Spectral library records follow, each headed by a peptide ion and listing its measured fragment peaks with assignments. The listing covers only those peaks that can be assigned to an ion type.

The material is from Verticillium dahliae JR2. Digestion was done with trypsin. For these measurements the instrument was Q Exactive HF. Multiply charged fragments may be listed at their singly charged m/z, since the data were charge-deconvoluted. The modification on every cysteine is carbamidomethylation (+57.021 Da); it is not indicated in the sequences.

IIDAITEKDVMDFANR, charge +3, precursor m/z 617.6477
1624.762: 1.00 = y14
199.181: 0.98 = a2
967.432: 0.90 = y8
1095.525: 0.90 = y9
507.268: 0.77 = y4
1325.613: 0.64 = y11
753.335: 0.56 = y6
852.403: 0.53 = y7
622.294: 0.46 = y5
300.156: 0.38 = int IDA
1224.565: 0.36 = y10
1509.728: 0.27 = y13
869.428: 0.22 = y15 2+
1438.697: 0.21 = y12
227.176: 0.21 = b2
342.203: 0.20 = b3
663.315: 0.18 = y11 2+
187.145: 0.15 = int IT-CO
1606.750: 0.15 = y14-H2O
413.239: 0.14 = b4
175.119: 0.12 = y1
401.203: 0.12 = int DAIT
187.072: 0.11 = int DA
360.200: 0.11 = y3
229.118: 0.10 = int ID
474.220: 0.08 = int TEKD
215.139: 0.08 = int IT
385.245: 0.08 = a4
159.077: 0.07 = int DA-CO
197.129: 0.07 = int IT-H2O
Conf.: high

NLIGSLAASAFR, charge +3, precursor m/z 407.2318
480.257: 1.00 = y4
551.294: 0.86 = y5
200.140: 0.61 = a2
86.097: 0.51 = L/I immonium
622.331: 0.50 = y6
393.225: 0.32 = y3
228.134: 0.29 = b2
175.119: 0.24 = y1
322.187: 0.23 = y2
305.159: 0.18 = y2-NH3
341.218: 0.16 = b3
240.133: 0.15 = int IGS-H2O
467.261: 0.14 = b5-H2O
604.317: 0.12 = y6-H2O
258.144: 0.11 = int IGS
120.081: 0.06 = F immonium
533.282: 0.06 = y5-H2O
131.081: 0.06 = int AS-CO
159.076: 0.06 = int AS
462.243: 0.05 = y4-H2O
879.470: 0.04 = y9
735.413: 0.04 = y7
158.093: 0.04 = y1-NH3
Conf.: high

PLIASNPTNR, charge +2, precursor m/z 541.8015
183.150: 1.00 = a2
759.376: 0.95 = y7
872.463: 0.94 = y8
211.145: 0.92 = b2
688.339: 0.47 = y6
487.262: 0.26 = y4
985.544: 0.23 = y9
86.097: 0.18 = L/I immonium
324.228: 0.15 = b3
175.120: 0.13 = y1
601.303: 0.10 = y5
470.236: 0.07 = y4-NH3
395.266: 0.03 = b4
742.356: 0.03 = y7-NH3
199.181: 0.03 = int LI-CO
227.175: 0.02 = int LI
584.284: 0.02 = y5-NH3
Conf.: high

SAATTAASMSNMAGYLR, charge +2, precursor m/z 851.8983
1200.552: 1.00 = y11
1129.513: 0.93 = y10
1271.588: 0.71 = y12
1372.633: 0.53 = y13
911.443: 0.47 = y8
1042.484: 0.40 = y9
159.077: 0.20 = b2
824.415: 0.16 = y7
230.113: 0.16 = b3
414.198: 0.15 = b5-H2O
485.234: 0.14 = b6-H2O
313.151: 0.13 = b4-H2O
508.284: 0.10 = y4
579.330: 0.10 = y5
1473.670: 0.09 = y14
173.093: 0.09 = int AT
710.369: 0.08 = y6
1182.526: 0.08 = y11-H2O
131.082: 0.08 = a2
331.162: 0.07 = b4
556.272: 0.06 = b7-H2O
212.104: 0.06 = b3-H2O
175.120: 0.05 = y1
503.246: 0.03 = b6
288.203: 0.03 = y2
Conf.: high